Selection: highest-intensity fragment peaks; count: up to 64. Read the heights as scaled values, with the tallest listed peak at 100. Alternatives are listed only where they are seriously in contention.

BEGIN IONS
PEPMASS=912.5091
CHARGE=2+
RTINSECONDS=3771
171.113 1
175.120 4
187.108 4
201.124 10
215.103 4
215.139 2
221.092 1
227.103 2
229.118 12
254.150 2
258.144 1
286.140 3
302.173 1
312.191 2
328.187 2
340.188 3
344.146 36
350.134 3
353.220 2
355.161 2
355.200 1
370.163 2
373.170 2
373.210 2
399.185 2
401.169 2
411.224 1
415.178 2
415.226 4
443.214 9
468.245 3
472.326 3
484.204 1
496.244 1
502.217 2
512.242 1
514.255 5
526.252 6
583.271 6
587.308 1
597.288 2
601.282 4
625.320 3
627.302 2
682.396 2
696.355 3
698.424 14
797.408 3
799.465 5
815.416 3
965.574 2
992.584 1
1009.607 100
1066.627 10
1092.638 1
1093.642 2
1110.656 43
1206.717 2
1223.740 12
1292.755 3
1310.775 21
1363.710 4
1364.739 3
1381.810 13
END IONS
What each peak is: VA internal at 171.113, y(1) at 175.120, DV-CO internal at 187.108, a(2) at 201.124, DV internal at 215.103, LT internal at 215.139, PE internal at 227.103, b(2) at 229.118, VAS internal at 258.144, DVA internal at 286.140, SLT internal at 302.173, LTP internal at 312.191, LDV internal at 328.187, PEI internal at 340.188, b(3) at 344.146, ASLT internal at 373.210, b(4) at 443.214, y(4) at 472.326, b(5)-H2O at 496.244, b(5) at 514.255, b(6)-H2O at 583.271, b(6) at 601.282, y(13)-H2O^2 at 682.396, b(7)-H2O at 696.355, y(6) at 698.424, b(8)-H2O at 797.408, y(7) at 799.465, b(8) at 815.416, y(9)-NH3 at 992.584, y(9) at 1009.607, y(10)-H2O at 1092.638, y(10)-H2O 13C at 1093.642, y(10) at 1110.656, y(11)-NH3 at 1206.717, y(11) at 1223.740, y(12)-H2O at 1292.755, y(12) at 1310.775, y(13) at 1381.810
Sequence: DLDVASLTPLTPEIIAR
Assignment confidence: near certain, 99%
Mods: none | Calculated mass: 1823.0040 Da | Precursor mass error: -0.2 ppm | Protein's organism: Gibberella zeae

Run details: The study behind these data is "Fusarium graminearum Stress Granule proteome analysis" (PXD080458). The specimen is from Fusarium graminearum. Conditions of this sample: extract: stress granule-enriched fraction. Proteins were cut into peptides with trypsin. Run on Q Exactive.